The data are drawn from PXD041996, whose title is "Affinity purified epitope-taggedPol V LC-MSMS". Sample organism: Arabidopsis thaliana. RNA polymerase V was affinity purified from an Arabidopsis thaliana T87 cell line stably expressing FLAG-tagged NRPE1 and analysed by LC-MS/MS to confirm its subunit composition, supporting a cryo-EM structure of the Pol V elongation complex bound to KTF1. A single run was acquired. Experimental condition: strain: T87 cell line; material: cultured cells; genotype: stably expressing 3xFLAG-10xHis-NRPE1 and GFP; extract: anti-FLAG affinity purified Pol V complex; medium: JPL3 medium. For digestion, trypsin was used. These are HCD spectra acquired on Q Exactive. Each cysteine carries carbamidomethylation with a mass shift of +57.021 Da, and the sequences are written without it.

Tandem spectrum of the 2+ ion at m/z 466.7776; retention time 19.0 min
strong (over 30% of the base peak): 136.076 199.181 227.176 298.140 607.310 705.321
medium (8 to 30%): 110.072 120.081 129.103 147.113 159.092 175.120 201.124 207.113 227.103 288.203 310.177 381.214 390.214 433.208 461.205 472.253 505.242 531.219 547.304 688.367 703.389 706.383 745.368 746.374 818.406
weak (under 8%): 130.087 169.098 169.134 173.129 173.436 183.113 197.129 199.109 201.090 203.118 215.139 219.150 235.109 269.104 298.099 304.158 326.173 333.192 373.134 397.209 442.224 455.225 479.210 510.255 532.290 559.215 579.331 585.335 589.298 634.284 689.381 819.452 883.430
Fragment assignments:
y1-H2O	129.103
y1-NH3	130.087
Y immonium	136.076
y1	147.113
VP-CO internal	169.134
VP internal	197.129
PE-CO internal	199.109
a2	199.181
AY-CO internal	207.113
PE internal	227.103
b2	227.176
AY internal	235.109
PEA internal	298.140
y5²⁺	304.158
y2	310.177
VPE internal	326.173
y3	381.214
VPEA internal	397.209
PEAY internal	461.205
y4	510.255
y5-H2O	589.298
y5	607.310
y6-H2O	688.367
y6	706.383
Best hit: ILVPEAYK
Est. probability: 0.99
Explained intensity: 59% | Backbone bonds with an ion: 6 of 7 | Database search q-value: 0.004 | Neutral mass: 931.541 Da | Specificity: one end was not made by the enzyme | Order taken from the database: none